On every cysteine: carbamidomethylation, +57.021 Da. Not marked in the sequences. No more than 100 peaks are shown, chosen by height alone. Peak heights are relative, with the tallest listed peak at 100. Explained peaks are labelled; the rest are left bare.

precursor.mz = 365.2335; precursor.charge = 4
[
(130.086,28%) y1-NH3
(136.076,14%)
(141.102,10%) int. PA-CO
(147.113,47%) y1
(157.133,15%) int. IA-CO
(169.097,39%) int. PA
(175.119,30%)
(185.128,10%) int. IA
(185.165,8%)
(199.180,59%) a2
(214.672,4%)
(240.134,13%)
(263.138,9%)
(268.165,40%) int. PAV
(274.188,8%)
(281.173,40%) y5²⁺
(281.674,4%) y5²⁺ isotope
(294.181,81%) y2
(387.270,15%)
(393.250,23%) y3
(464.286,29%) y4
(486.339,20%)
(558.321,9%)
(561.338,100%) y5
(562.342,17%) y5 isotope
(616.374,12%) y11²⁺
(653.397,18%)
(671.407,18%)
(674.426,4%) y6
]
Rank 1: IIAEKTKIPAVFK
Match confidence: 0.99
Modifications: none | Bond coverage: 7 of 12 | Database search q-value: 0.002 | Protein: Beta-lactoglobulin (LGB, P02754) | Protein positions: 87-99 | Species: Bos taurus | Order not shown by the fragments: A3-K7

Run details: Organism: Homo sapiens. Conditions of this sample: material: dental calculus; extract: demineralized, SP3 protein extraction. Proteolytic enzyme: trypsin. Analysis was carried out on Q Exactive.